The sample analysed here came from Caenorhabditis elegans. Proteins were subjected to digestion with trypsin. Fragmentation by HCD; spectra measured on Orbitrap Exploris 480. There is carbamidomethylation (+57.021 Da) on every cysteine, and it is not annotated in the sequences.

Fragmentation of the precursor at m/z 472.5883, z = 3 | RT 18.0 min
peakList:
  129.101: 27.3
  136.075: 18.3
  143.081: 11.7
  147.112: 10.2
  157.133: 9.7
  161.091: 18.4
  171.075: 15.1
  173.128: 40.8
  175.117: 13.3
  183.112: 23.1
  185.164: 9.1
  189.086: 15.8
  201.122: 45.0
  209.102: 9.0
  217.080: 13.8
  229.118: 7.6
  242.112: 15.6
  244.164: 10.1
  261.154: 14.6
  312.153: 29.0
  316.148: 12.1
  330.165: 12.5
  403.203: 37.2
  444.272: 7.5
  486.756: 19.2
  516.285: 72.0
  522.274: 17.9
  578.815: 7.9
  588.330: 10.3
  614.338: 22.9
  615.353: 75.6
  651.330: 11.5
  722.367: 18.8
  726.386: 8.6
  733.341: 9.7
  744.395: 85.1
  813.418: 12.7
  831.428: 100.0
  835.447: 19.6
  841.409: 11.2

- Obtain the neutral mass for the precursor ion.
  Using (m/z − 1.00728) × 3, the mass is 1414.743 Da.

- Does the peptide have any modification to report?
  Negative.

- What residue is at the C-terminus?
  The residue is arginine (R).

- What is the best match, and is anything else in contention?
  STALAHLANGPHAR
Est. probability: 99%

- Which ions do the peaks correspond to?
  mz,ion
175.117,y1
651.330,y6
722.367,y7
835.447,y8
486.756,y9 2+
522.274,y10 2+
578.815,y11 2+
614.338,y12 2+
189.086,b2
171.075,b2-H2O
242.112,b3-H2O
161.091,a2